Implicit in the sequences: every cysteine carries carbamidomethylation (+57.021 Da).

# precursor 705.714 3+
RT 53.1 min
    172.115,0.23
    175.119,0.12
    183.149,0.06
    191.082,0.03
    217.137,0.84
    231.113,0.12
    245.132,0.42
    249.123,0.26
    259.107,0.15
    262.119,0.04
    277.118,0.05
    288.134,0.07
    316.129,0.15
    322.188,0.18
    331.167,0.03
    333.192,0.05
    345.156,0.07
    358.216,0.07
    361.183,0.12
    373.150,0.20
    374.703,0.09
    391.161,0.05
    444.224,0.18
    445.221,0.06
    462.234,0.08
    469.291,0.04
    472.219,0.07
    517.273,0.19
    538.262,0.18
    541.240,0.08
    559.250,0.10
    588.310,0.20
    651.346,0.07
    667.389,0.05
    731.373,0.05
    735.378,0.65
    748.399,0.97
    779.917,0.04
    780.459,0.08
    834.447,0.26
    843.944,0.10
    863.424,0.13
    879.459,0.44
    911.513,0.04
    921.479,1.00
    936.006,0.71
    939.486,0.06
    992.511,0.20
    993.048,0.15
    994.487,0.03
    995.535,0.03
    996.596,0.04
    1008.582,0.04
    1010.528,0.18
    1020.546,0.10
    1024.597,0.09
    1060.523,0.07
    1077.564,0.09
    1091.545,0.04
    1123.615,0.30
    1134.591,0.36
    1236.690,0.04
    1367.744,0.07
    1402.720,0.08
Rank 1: MLIAQRPTLVEDPISEFR (near certain, 99%)
PTMs: none
Monoisotopic mass: 2114.1194 Da
Intensity explained: 47%
Cleavages seen: 13 of 17
Protein match: DNA-directed RNA polymerase subunit alpha (rpoA, Q0RRP3)
Location: 1-18
Species: Frankia alni
Observed mass: 2114.120 Da
Stretches of unproven order: M1-L2, P7-T8, V10-E11, S15-E16
Fragment assignments: 175.12 (y1); 322.19 (y2); 538.26 (y4); 651.35 (y5); 748.40 (y6); 374.70 (y6²⁺); 863.42 (y7); 1091.55 (y9); 1402.72 (y12); 779.92 (y13²⁺); 843.94 (y14²⁺); 879.46 (y15²⁺); 936.01 (y16²⁺); 245.13 (b2); 358.22 (b3); 911.51 (b8); 1024.60 (b9); 1367.74 (b12); 731.37 (y6-NH3); 217.14 (a2); 996.60 (a9); 249.12 (EF-CO internal); 259.11 (EF-H2O internal); 277.12 (EF internal); 469.29 (IAQR internal)

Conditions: The sample was sourced from Frankia alni ACN14a. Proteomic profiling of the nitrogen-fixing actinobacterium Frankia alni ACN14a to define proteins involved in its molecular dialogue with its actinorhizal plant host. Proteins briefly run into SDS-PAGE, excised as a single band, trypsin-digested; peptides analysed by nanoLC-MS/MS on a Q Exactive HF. Conditions of this sample: strain: ACN14a. Enzyme: trypsin.